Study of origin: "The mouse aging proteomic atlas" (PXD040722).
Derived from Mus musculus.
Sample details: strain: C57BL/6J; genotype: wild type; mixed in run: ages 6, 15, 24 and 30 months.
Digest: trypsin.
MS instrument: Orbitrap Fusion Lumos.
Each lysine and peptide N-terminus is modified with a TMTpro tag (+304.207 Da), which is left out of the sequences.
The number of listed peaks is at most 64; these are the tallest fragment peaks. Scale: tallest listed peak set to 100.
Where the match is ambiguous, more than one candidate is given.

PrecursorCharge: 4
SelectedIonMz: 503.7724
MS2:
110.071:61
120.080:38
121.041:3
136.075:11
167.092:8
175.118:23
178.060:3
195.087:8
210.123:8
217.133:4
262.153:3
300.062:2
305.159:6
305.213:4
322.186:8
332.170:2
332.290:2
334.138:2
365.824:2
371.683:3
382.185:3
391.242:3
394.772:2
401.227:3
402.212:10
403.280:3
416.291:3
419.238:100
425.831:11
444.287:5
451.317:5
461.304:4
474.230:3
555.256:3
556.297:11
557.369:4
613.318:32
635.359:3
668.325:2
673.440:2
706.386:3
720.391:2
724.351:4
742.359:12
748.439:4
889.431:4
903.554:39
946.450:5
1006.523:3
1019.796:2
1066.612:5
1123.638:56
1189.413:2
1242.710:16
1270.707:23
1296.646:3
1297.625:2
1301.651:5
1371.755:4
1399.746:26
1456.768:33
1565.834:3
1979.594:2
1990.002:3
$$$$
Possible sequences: {"RILTDYGFEGHPFR": "99%"}
Molecular formula: C87[13C]7H139N23[15N]2O24
Precursor mass error: +0.2 ppm
Cleavages seen: 10 of 13
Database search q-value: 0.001
Protein: NADH dehydrogenase [ubiquinone] iron-sulfur protein 3, mitochondrial (Ndufs3, Q9DCT2)
Residues: 185-198
Taxon: Mus musculus
Neutral mass: 2011.060 Da
Interpreted peaks: y1+ +R (175.118); y2+ +F (322.186); y3+ +P (419.238); y3++ (210.123); y4+ +H (556.297); y5+ +G (613.318); y6+ +E (742.359); y6++ (371.683); y7+ +F (889.431); y8+ +G (946.450); y9++ +Y (555.256); b4++ (394.772); b5+ +D (903.554); b6+ +Y (1066.612); b7+ +G (1123.638); b8+ +F (1270.707); b9+ +E (1399.746); b10+ +G (1456.768); y2-NH3+ (305.159); y3-H2O+ (401.227); y3-NH3+ (402.212); y6-H2O+ (724.351); b2-NH3+ (557.369); a8+ (1242.710); a9+ (1371.755); int(GH-CO) (167.092); int(GH) (195.087); int(GFE) (334.138); int(HPF) (382.185); H immonium (110.071); F immonium (120.080); Y immonium (136.075); intact tag (305.213)